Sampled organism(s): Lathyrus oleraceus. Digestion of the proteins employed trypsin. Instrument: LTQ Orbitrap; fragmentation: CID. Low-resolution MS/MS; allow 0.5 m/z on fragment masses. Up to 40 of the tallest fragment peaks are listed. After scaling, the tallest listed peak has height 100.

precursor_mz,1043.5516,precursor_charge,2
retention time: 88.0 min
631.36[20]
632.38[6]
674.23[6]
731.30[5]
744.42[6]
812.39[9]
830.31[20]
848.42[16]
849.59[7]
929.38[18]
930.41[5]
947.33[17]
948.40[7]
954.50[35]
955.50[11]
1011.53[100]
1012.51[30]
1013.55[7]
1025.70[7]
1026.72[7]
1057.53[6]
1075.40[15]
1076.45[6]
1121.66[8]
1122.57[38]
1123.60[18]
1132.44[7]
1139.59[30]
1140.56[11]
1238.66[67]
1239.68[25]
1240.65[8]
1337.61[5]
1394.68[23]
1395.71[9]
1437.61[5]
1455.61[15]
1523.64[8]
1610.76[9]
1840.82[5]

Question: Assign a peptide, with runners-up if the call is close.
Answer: VGDGFSEGVVQGPLINEAAVK (highly likely)

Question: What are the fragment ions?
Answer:
  1011.53 y10
  1238.66 y12
  1122.57 y11-NH3
  954.50 y9
  1139.59 y11
  1012.51 y10 iso1
  1239.68 y12 iso1
  1394.68 y14
  631.36 y6
  830.31 b9-H2O
  1123.60 y11-NH3 iso1
  929.38 b10-H2O
  947.33 b10
  848.42 b9
  1075.40 b11
  1455.61 b15
  955.50 y9 iso1
  1140.56 y11 iso1
  1395.71 y14 iso1
  1610.76 y16
  1121.66 y11-H2O
  1523.64 y15
  948.40 b10 iso1
  1132.44 b12
  849.59 b9 iso1
  744.42 y7
  1076.45 b11 iso1
  674.23 b7-H2O
  632.38 y6 iso1
  1057.53 b11-H2O
  731.30 b8-H2O
  1437.61 b15-H2O
  1840.82 b19
  930.41 b10-H2O iso1
  1337.61 y13

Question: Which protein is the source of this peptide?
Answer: Succinate-semialdehyde dehydrogenase (KIW84_010327, A0A9D4YJN2, Pisum sativum), residues 407 to 427.